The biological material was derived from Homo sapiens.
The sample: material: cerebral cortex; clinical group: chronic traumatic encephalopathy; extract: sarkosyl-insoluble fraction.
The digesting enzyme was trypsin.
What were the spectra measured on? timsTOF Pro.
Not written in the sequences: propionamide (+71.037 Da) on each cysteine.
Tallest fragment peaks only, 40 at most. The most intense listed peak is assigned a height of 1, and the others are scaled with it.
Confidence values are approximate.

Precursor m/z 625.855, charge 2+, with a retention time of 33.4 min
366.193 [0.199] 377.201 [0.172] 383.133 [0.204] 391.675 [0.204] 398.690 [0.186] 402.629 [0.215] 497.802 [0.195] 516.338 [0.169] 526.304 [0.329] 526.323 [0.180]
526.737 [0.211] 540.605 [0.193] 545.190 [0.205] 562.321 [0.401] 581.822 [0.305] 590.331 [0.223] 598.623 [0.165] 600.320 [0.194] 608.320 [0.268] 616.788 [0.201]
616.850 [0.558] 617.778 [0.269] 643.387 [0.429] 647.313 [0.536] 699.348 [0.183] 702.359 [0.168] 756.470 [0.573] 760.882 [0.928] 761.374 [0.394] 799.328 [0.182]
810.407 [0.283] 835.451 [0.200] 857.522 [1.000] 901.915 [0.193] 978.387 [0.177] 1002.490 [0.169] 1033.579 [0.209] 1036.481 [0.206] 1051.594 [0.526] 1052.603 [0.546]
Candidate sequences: {"AQGHTLQVAGLR": "almost certain"}
PTMs: none | Elemental formula: C53H91N19O16 | Intensity explained: 44% | From protein: Aldehyde dehydrogenase family 16 member A1 (ALDH16A1, Q8IZ83) | Organism: Homo sapiens | Precursor neutral mass: 1249.695 Da
Annotation: 643.39 y6; 756.47 y7; 857.52 y8; 497.80 y9++; 1051.59 y10; 526.30 y10++; 590.33 y11++; 608.32 b6; 835.45 b8; 1033.58 y10-H2O; 581.82 y11-NH3++; 616.85 parent-H2O++; 1052.60 y10 isotope